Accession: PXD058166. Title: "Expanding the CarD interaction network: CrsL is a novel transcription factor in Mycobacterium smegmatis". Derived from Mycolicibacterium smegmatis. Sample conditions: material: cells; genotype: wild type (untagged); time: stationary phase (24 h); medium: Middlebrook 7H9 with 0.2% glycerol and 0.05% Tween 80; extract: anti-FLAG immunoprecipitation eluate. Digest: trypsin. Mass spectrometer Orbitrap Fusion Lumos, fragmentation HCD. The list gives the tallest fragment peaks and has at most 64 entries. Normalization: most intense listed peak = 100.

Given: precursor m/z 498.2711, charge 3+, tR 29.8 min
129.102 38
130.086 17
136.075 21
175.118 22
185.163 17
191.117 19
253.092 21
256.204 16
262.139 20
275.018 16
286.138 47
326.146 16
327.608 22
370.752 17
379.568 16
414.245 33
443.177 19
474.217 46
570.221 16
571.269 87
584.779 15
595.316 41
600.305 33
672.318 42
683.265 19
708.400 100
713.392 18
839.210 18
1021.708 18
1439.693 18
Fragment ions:
- 262.139: y2
- 474.217: y4
- 571.269: y5
- 286.138: y5(2+)
- 672.318: y6
- 326.146: b3
- 595.316: b6
- 708.400: b7
- 129.102: y1-H2O
- 130.086: y1-NH3
Sequences that fit:
1. TSHVVAILTPPDDK 0.99
Modified residues: none
Calculated mass: 1491.7933 Da
Error: -1.2 ppm
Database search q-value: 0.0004
From protein: Trehalose monomycolate exporter MmpL3 (mmpL3, A0QP27)
Position in protein: 66-79
Species: Mycolicibacterium smegmatis
Measured neutral mass: 1491.791 Da
Order taken from the database: T1-H3, V4-A6, P11-D12, D13-K14